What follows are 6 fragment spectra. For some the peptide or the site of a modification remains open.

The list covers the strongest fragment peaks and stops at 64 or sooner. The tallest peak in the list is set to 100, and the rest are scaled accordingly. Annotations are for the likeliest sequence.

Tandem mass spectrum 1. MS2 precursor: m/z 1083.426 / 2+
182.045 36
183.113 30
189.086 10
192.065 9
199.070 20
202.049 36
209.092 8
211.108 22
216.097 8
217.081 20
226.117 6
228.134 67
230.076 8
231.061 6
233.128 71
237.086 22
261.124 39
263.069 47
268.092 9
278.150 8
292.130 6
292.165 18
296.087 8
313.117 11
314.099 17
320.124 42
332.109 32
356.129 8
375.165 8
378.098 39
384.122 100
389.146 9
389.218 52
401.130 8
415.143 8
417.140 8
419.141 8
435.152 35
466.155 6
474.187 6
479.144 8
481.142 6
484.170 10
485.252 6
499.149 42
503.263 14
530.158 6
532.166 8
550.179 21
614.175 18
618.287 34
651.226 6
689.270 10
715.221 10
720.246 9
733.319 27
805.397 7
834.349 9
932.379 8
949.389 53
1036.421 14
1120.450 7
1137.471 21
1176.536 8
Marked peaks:
mz,ion
211.108,b2-NH3+
228.134,b2+
237.086,y1+
314.099,internal DDT-H2O
320.124,y2-CH4SO+
332.109,internal DDT
375.165,internal NPY
378.098,internal DDM[Oxidation]
384.122,y2+
389.218,internal PYK
419.141,internal DTDS
435.152,y3-CH4SO+
479.144,internal TDDM[Oxidation]
481.142,y3-H2O+
499.149,y3+
503.263,internal NPYK
550.179,y4-CH4SO+
614.175,y4+
618.287,internal PYKND
651.226,y5-CH4SO+
715.221,y5+
834.349,b15++
What it could be:
  LNPYKNDDTDSTSTDDM[Oxidation]W[Dioxidation] (confidence 0.40)

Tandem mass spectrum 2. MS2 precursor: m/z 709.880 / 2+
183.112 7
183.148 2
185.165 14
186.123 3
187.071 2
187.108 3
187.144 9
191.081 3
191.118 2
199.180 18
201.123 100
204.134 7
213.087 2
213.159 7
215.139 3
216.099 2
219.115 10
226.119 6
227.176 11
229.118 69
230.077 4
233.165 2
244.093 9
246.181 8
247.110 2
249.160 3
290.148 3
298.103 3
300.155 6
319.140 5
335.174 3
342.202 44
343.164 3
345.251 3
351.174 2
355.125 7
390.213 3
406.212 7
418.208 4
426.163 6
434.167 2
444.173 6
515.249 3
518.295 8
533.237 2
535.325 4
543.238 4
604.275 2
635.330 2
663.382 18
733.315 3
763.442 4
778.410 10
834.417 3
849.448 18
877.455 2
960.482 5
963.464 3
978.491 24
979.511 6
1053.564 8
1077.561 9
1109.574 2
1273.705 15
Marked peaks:
mz,ion
185.165,internal LV-CO
187.071,internal AD
199.180,internal IL-CO
201.123,a2+
213.159,internal LV
227.176,internal IL
229.118,b2+
244.093,internal ADG
246.181,y2+
290.148,internal W[Trp->Kynurenin]V
300.155,internal VEA
319.140,internal GAW[Trp->Kynurenin]
342.202,b3+
345.251,y3+
418.208,internal GAW[Trp->Kynurenin]V
434.167,internal DGAW[Trp->Kynurenin]
518.295,y4-NH3+
535.325,y4+
663.382,y6+
778.410,y7+
849.448,y8+
960.482,y9-H2O+
978.491,y9+
1077.561,y10+
What it could be:
  DILVEADGAW[Trp->Kynurenin]VVK (confidence 0.90)
Chemical formula: C64H103N15O21; Intensity explained: 70%; Order not fixed by the main ion series: D1-I2, G8-A9, V12-K13

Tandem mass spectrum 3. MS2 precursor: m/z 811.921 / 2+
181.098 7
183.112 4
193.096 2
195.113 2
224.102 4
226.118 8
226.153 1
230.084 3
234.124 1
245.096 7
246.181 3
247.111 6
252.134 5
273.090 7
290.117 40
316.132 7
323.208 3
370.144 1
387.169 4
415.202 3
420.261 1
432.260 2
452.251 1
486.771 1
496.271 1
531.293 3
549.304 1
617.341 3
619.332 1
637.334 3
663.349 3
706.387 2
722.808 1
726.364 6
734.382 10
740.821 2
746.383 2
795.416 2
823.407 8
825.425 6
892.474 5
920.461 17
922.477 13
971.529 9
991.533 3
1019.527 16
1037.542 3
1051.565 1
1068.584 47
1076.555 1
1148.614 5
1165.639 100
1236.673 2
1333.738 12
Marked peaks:
mz,ion
195.113,internal PP
226.118,b2-CH4SO+
226.153,internal PK
245.096,internal M[Oxidation]P
246.181,y2+
290.117,b2+
316.132,internal M[Oxidation]PA
323.208,internal PPK
387.169,b3+
420.261,internal PPPK
432.260,y3+
452.251,internal PPKE
549.304,internal PPPKE
617.341,y5+
637.334,internal PPKENA
663.349,internal PPPKEN
746.383,y6+
971.529,y8+
1051.565,y9-NH3+
1068.584,y9+
1148.614,y10-NH3+
1165.639,y10+
1236.673,y11+
What it could be:
  [Carbamyl]-VM[Oxidation]PAPPPKENAWVK (confidence 0.85)
Chemical formula: C74H115N19O20S; Intensity explained: 62%; Order not fixed by the main ion series: V1-M2, P7-K8, N10-A11, V13-K14

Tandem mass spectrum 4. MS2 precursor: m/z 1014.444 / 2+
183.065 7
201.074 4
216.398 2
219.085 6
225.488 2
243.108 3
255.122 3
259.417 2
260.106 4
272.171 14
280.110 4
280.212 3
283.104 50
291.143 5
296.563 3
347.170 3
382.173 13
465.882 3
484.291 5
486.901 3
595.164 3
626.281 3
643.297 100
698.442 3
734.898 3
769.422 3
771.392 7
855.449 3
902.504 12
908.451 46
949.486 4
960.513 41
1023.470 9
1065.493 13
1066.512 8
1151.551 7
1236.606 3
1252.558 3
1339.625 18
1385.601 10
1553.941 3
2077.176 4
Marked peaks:
mz,ion
260.106,internal VC[Carbamidomethyl]
272.171,y2+
283.104,b3+
382.173,b4+
626.281,y5-NH3+
643.297,y5+
771.392,y6+
908.451,y7+
1023.470,y8+
1151.551,y9+
1339.625,y11+
1385.601,b12+
What it could be:
  NGQ[Ammonia-loss]VC[Carbamidomethyl]FSTQDHKPC[Carbamidomethyl]NPR (confidence 0.40)
  N[Ammonia-loss]GQVC[Carbamidomethyl]FSTQDHKPC[Carbamidomethyl]NPR (confidence 0.35)

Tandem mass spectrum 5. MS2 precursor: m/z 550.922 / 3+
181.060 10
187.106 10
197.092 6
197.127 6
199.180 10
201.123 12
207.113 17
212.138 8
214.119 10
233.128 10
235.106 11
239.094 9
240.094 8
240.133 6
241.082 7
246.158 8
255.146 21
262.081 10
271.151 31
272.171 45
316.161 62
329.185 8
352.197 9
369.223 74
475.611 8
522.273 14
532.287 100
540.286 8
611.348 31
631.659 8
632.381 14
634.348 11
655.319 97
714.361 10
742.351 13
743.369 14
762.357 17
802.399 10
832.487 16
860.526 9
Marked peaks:
mz,ion
207.113,internal SF-CO
235.106,internal SF
255.146,y2-NH3+
271.151,b2+
272.171,y2+
352.197,y3-NH3+
369.223,y3+
522.273,b5-H2O+
532.287,y4+
540.286,b5+
655.319,b6+
742.351,b7+
762.357,y6+
What it could be:
  [Carbamyl]-ARPATDSFDDYPPR (confidence 0.90)
Chemical formula: C71H103N21O25; Intensity explained: 58%; Order not fixed by the main ion series: A1-R2, P3-T5, P13-R14

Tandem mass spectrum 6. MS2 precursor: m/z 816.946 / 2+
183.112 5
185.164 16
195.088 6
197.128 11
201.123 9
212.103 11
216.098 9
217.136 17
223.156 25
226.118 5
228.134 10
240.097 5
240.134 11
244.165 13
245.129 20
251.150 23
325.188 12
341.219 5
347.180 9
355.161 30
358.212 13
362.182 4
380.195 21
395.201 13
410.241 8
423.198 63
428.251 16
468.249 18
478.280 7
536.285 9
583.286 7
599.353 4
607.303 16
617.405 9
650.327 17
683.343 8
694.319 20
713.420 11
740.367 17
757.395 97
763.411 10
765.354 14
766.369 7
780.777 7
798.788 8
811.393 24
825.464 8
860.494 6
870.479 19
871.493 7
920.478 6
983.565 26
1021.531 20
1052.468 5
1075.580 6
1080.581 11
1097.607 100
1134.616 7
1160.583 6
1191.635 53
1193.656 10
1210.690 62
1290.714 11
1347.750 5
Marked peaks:
mz,ion
212.103,internal PN
223.156,internal LH-CO
228.134,internal IN
251.150,internal LH
325.188,internal IPN
341.219,internal INL
395.201,a3+
423.198,b3+
478.280,internal LHIN
536.285,b4+
583.286,internal PNKQD
650.327,b5+
740.367,y6-NH3+
757.395,y6+
763.411,b6+
870.479,y7+
983.565,y8+
1080.581,y9-NH3+
1097.607,y9+
1193.656,y10-NH3+
1210.690,y10+
1347.750,y11+
What it could be:
  [Carbamyl]-ELHINLIPNKQDR (confidence 0.85)
Chemical formula: C70H117N23O22; Intensity explained: 53%; Order not fixed by the main ion series: E1-L2, P8-R13

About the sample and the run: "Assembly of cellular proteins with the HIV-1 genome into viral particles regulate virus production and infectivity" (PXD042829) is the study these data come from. Organism of origin: Homo sapiens. Proteolysis: trypsin. MS instrument: Q Exactive. The software merged each recognised isotope cluster into one peak at charge 1.